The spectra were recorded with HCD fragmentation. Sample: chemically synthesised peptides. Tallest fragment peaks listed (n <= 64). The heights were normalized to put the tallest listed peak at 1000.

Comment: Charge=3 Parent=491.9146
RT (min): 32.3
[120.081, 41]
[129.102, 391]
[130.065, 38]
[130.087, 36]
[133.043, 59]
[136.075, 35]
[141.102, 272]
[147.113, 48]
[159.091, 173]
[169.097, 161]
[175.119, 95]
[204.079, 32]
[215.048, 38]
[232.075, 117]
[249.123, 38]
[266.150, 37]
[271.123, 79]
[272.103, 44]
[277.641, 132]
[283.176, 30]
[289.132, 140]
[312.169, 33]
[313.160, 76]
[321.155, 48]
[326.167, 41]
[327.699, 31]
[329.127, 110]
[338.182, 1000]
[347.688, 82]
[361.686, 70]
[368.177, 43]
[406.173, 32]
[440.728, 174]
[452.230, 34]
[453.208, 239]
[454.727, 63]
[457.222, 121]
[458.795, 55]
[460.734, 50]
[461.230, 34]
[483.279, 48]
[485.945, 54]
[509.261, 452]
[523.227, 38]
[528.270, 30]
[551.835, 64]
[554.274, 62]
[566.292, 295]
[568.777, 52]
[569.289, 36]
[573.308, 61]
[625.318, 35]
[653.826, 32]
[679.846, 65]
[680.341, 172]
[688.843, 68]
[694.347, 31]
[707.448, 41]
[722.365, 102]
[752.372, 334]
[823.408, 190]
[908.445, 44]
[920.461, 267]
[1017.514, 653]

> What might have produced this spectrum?
  PAC[Carbamidomethyl]KPPAWIDYR | high

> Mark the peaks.
133.043 -> immonium C(cam), 136.075 -> immonium Y, 141.102 -> a2, 159.091 -> immonium W, 169.097 -> b2, 175.119 -> y1, 204.079 -> int AC[Carbamidomethyl]-CO, 232.075 -> int AC[Carbamidomethyl], 266.150 -> int PPA, 277.641 -> b5++, 289.132 -> int C[Carbamidomethyl]K, 321.155 -> y2-NH3, 326.167 -> b6++, 329.127 -> b3, 338.182 -> y2, 361.686 -> b7++, 368.177 -> y5-NH3++, 452.230 -> int PPAW, 453.208 -> y3, 454.727 -> b8++, 457.222 -> b4, 460.734 -> y7++, 509.261 -> y8++, 554.274 -> b5, 566.292 -> y4, 568.777 -> b10++, 573.308 -> y9++, 680.341 -> int PPAWID, 688.843 -> y11++, 722.365 -> b7, 752.372 -> y5, 823.408 -> y6, 908.445 -> b8, 920.461 -> y7, 1017.514 -> y8

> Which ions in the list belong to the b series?
b2, b3, b4, b5, b6, b7, b8 and b10.

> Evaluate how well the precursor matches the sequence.
Theoretical m/z 491.9151; mass error -1.0 ppm.

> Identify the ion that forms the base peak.
That's y2 at m/z 338.182, in other words the last 2 residues (YR), charge 1+.